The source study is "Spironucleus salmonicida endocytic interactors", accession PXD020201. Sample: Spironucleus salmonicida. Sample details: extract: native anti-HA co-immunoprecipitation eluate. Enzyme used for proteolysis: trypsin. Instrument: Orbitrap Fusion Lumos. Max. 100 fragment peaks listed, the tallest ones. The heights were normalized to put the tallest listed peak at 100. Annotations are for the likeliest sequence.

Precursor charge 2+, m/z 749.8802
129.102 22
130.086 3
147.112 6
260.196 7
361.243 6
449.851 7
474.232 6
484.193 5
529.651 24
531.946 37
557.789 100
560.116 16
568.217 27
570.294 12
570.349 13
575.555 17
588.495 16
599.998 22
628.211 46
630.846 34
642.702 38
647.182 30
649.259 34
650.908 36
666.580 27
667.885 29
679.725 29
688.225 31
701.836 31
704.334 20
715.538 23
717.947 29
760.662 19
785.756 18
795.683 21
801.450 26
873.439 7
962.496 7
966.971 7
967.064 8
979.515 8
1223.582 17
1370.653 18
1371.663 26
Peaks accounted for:
| m/z | ion |
|---|---|
| 129.102 | y1-H2O |
| 130.086 | y1-NH3 |
| 147.112 | y1 |
| 260.196 | y2 |
| 361.243 | y3 |
| 962.496 | y8-NH3 |
| 979.515 | y8 |
| 1223.582 | y10 |
| 1370.653 | y11 |
| 1371.663 | y11 isotope |
Proposed sequence: KFEDQQYAQTLK - 0.90
Calculated monoisotopic mass: 1497.7464 Da
Mass error: -0.3 ppm
Backbone bonds with an ion: 6 of 11
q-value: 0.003
Protein match: T-complex protein 1 subunit eta (SS50377_11183, V6LVA0)
Residues: 147-158
Neutral mass: 1497.746 Da
Order not shown by the fragments: E3-D4, Q5-Q9